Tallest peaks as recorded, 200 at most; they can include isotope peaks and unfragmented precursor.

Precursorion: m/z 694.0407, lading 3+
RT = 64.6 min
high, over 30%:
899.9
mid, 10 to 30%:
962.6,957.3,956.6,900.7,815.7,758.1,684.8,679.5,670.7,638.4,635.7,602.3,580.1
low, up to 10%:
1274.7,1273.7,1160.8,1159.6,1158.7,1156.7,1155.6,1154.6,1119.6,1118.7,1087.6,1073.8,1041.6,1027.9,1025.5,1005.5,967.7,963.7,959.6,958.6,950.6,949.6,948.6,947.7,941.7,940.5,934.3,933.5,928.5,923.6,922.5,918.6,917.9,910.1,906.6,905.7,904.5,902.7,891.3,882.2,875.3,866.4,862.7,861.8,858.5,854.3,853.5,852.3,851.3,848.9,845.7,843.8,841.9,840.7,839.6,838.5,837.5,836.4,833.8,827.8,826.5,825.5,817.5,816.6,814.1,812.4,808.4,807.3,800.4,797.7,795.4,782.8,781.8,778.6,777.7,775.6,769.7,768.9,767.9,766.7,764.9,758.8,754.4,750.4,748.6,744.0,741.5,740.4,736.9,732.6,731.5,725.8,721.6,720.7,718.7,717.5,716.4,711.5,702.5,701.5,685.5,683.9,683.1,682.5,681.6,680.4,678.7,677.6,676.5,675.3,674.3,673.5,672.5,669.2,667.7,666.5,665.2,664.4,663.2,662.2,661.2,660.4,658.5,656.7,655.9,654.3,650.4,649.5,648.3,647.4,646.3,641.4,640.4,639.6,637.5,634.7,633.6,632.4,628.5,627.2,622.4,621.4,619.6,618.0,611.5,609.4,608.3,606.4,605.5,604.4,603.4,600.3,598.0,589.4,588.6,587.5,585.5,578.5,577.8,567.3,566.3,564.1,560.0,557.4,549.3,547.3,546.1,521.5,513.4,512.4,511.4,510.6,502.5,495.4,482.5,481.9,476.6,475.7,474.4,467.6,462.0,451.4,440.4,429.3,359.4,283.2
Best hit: APNPADIKDPVFNVQDIVK
How sure: confident, 99%
Modified residues: none; Formula: C94H150N24O29; Intensity explained: 44%; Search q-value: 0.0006
Assigned peaks:
- b3, 283.2
- b6-NH3, 549.3
- b11++, 560.0
- b6, 566.3
- b6 isotope, 567.3
- y10++, 580.1
- y16+++, 600.3
- y5, 602.3
- y5 isotope, 603.4
- y17+++, 638.4
- y18+++, 670.7
- b7, 679.5
- b7 isotope, 680.4
- y13++, 758.1
- y14++, 815.7
- y15++, 851.3
- b16++, 861.8
- y16++, 899.9
- b9, 922.5
- b9 isotope, 923.6
- y17++, 956.6
- y8, 962.6
- y8 isotope, 963.7
- y10, 1158.7
- y10 isotope, 1159.6
- y11, 1273.7
- y11 isotope, 1274.7

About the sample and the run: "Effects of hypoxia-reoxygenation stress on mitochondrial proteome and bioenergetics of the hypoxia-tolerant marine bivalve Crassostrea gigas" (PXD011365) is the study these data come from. Origin (species): Magallana gigas. Recorded for this sample: material: gill mitochondria. Proteins were subjected to digestion with trypsin. Ions fragmented via CID. Fragment masses are of low resolution, good to about 0.5 m/z.